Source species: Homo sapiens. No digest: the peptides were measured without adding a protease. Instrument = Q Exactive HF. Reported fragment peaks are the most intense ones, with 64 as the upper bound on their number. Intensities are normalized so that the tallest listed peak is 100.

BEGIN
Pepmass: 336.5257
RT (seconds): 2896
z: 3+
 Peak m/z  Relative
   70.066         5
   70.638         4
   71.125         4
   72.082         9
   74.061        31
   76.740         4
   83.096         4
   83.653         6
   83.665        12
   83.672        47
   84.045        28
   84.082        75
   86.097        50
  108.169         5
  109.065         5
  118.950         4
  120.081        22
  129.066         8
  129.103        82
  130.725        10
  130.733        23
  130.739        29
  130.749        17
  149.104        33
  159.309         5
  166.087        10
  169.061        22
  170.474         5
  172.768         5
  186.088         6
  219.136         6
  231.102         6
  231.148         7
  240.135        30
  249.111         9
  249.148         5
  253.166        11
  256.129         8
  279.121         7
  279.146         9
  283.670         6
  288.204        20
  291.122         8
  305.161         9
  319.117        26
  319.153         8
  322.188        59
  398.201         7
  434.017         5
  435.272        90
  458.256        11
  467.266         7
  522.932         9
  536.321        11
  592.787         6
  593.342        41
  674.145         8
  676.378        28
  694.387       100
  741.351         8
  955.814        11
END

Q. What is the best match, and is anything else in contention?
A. GQKTGTLRF [very high, 99%]

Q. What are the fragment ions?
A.
| m/z | ion |
|---|---|
| 166.087 | y(1) |
| 322.188 | y(2) |
| 435.272 | y(3) |
| 536.321 | y(4) |
| 593.342 | y(5) |
| 694.387 | y(6) |
| 186.088 | b(2) |
| 305.161 | y(2)-NH3 |
| 676.378 | y(6)-H2O |
| 467.266 | y(8)-NH3++ |
| 169.061 | b(2)-NH3 |
| 398.201 | b(4)-NH3 |
| 74.061 | immonium T |
| 84.045 | immonium Q-NH3 |
| 84.082 | immonium K-NH3 |
| 86.097 | immonium L/I |
| 120.081 | immonium F |

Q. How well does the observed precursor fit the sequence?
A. Theoretical m/z = 336.5259, thus error = -0.7 ppm.

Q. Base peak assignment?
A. You are looking at y(6) at m/z 694.387, which corresponds to the last 6 residues (TGTLRF), charge 1+.

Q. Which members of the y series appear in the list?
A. y1, y2, y3, y4, y5 and y6.

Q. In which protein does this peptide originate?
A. CAP-Gly domain-containing linker protein 3 (CLIP3, Q96DZ5), residues 304 to 312.